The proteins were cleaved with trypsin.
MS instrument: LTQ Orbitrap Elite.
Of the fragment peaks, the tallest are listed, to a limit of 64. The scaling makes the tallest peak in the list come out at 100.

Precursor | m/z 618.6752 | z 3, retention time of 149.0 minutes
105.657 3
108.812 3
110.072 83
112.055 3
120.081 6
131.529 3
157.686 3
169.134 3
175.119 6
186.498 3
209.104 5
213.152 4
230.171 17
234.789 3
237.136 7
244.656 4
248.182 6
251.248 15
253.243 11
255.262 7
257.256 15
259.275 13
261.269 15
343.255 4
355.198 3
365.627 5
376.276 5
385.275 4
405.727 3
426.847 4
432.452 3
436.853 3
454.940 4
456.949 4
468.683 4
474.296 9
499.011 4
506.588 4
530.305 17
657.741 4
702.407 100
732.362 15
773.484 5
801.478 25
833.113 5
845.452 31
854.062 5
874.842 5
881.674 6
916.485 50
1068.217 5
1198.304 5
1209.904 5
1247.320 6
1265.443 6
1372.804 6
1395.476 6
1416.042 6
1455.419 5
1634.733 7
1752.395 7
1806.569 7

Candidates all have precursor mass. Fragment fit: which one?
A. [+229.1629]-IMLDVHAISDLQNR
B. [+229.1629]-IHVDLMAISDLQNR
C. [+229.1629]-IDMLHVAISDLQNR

Candidate A: [+229.1629]-IMLDVHAISDLQNR. Count of matched b and y ions: 9 for A, 6 for B and 7 for C.

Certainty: 99%
Labelled peaks: 702.41 = b4; 110.07 = imm H; 916.49 = y8; 845.45 = y7; 801.48 = b5; 230.17 = intact tag; 530.31 = y4; 732.36 = y6; 474.30 = b2; 237.14 = internal VH; 175.12 = y1; 209.10 = internal HA; 773.48 = a5; 343.26 = b1